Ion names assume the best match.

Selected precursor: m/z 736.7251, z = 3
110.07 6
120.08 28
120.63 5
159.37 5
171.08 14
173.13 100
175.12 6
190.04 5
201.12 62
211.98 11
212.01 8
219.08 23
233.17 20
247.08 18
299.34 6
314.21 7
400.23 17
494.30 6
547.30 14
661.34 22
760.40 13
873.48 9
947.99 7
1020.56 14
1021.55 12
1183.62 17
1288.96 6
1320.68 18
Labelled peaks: 175.12 [y1 +R], 400.23 [y3 +PQ], 547.30 [y4 +F], 661.34 [y5 +N], 760.40 [y6 +V], 873.48 [y7 +I], 1020.56 [y8 +F], 1183.62 [y9 +Y], 1320.68 [y10 +H], 947.99 [y15++], 201.12 [b2 +SL], 314.21 [b3 +I], 173.13 [a2], 110.07 [immonium H], 120.08 [immonium F]
Proposed peptides:
1. SLIFEGLQHYFIVNFPQR: near certain, 99%
PTMs: none | Molecular formula: C106H154N26O26 | Share of listed intensity explained: 71% | Backbone bonds with an ion: 11 of 17 | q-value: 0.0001 | Source protein: L-threonine dehydratase biosynthetic IlvA (ilvA, P37946) | Location: 331-348 | Protein's organism: Bacillus subtilis | Residues the ladder does not order: S1-L2, F4-Q8, P16-Q17

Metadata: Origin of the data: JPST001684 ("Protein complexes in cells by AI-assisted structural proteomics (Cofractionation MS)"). Taxonomy: Bacillus subtilis subsp. subtilis str. 168. Conditions of this sample: strain: 168. Digest: trypsin. Run on Q Exactive.